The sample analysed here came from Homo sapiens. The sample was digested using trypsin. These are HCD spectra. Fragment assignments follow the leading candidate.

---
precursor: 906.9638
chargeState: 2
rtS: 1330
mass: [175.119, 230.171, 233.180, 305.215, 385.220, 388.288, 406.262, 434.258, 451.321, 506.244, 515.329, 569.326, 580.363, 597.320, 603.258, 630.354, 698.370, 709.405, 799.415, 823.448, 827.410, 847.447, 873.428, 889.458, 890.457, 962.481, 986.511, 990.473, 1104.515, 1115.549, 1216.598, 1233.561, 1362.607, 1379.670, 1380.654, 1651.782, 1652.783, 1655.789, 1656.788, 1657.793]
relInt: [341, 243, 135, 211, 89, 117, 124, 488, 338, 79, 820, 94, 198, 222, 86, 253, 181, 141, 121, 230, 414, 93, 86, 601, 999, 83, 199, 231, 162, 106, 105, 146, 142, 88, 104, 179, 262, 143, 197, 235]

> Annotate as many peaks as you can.
451.321 y1 +K[+304.2071], 580.363 y2 +E, 709.405 y3 +E, 823.448 y4 +N, 986.511 y5 +Y, 1115.549 y6 +E, 1216.598 y7 +T, 1379.670 y8 +Y, 434.258 b1 +[+304.2071]-E, 597.320 b2 +Y, 698.370 b3 +T, 827.410 b4 +E, 990.473 b5 +Y, 1104.515 b6 +N, 1233.561 b7 +E, 1362.607 b8 +E, 406.262 a1, 569.326 a2, 799.415 a4, 962.481 a5, 305.215 whole tag

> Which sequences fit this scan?
[+304.2071]-EYTEYNEEK[+304.2071] 0.99

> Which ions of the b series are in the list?
b1, b2, b3, b4, b5, b6, b7 and b8.

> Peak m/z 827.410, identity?
Identity of m/z 827.410: b4 - the first 4 residues (EYTE), charge 1+.